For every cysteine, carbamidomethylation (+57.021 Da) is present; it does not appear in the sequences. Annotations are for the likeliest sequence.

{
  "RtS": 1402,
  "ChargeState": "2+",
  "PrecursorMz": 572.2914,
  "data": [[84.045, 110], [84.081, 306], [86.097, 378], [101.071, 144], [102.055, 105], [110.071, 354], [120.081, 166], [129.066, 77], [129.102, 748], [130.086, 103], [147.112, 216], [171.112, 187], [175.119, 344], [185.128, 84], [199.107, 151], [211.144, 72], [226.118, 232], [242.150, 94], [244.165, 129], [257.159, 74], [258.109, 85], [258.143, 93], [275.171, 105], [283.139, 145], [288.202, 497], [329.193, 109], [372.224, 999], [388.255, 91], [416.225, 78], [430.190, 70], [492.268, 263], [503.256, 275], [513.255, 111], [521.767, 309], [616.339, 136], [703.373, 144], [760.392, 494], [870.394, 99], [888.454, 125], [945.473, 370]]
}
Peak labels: 175.12: y(1) +R; 329.19: y(3) +PG; 416.23: y(4) +S; 503.26: y(5) +S; 616.34: y(6) +I; 703.37: y(7) +S; 760.39: y(8) +G; 888.45: y(9) +Q; 945.47: y(10) +G; 521.77: y(11)²⁺ +P; 199.11: b(2) +TP; 513.26: y(11)-NH3²⁺; 171.11: a(2); 258.14: int. GSI; 283.14: int. PGQ; 84.05: imm Q-NH3; 86.10: imm L/I; 101.07: imm Q
Best candidate: TPGQGSISSPGR (very high)
Chemical formula: C46H78N16O18
Calculated mass: 1142.5680 Da
Intensity explained: 43%
Backbone bonds with an ion: 10 of 11
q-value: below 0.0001
Protein: Proline rich 36 (Prr36, E9PV26)
Location: 139-150
Taxon: Mus musculus
Precursor neutral mass: 1142.568 Da
Order not shown by the fragments: P10-G11

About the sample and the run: Material from Mus musculus was analysed. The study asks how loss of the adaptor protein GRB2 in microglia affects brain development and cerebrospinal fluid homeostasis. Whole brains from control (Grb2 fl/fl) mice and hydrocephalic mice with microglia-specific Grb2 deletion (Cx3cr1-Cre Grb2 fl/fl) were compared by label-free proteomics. Experimental condition: material: whole brain; genotype: wild type (Grb2 fl/fl control). enzyme=trypsin. Mass spectrometer: Q Exactive Plus. Fragmentation method: HCD.